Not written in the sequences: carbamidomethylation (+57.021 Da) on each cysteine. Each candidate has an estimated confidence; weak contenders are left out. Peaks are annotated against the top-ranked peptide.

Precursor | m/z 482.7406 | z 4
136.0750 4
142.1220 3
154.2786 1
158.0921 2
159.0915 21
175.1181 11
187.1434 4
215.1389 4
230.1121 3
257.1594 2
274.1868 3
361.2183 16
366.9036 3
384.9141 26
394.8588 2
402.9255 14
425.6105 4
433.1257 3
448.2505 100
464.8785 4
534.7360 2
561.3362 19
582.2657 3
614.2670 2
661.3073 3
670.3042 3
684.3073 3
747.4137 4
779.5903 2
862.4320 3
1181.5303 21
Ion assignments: 175.1181 [y1], 274.1868 [y2], 361.2183 [y3], 448.2505 [y4], 561.3362 [y5], 747.4137 [y6], 862.4320 [y7], 215.1389 [b2], 1181.5303 [b10], 684.3073 [b11^2], 158.0921 [y1-NH3], 257.1594 [y2-NH3], 582.2657 [b10-H2O^2], 187.1434 [a2], 230.1121 [TQ internal], 159.0915 [immonium W]
Peptide: LTQTNHFHSDWISSVR (prob. 99%)
Mods: none; Elemental formula: C85H126N26O26; Precursor mass error: -0.2 ppm; Share of listed intensity explained: 74%; Cleavages seen: 8 of 15; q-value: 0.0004; Protein: Chromosome undetermined scaffold_48, whole genome shotgun sequence (GSPATT00016207001, Q6PRD4); Protein positions: 146-161; Protein's organism: Paramecium tetraurelia; Order taken from the database: L1-T2, Q3-S9

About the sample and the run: The sample under study is from Paramecium tetraurelia. Cleavage enzyme: trypsin. The instrument in this experiment was timsTOF Pro 2.